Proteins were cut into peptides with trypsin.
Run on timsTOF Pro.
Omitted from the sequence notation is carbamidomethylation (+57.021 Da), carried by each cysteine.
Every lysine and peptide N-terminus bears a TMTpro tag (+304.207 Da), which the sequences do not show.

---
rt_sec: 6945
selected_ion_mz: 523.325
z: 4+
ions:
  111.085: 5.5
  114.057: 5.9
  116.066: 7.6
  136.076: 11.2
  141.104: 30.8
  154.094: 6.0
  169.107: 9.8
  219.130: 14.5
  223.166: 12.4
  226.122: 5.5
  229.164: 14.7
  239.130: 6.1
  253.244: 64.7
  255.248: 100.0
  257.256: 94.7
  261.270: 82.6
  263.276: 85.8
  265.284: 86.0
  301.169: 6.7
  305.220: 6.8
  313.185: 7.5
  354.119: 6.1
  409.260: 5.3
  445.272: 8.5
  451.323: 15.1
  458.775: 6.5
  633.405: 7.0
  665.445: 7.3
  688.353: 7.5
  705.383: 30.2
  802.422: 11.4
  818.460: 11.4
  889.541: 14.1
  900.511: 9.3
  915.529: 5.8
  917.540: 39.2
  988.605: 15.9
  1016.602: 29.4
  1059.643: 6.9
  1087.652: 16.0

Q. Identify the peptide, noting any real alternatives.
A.
  REDLVVAPAGITLK: confident

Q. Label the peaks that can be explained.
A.
451.32,y1
665.45,y3
688.35,b3-NH3
705.38,b3
818.46,b4
889.54,a5
900.51,b5-NH3
917.54,b5
988.61,a6
1016.60,b6
1059.64,a7
1087.65,b7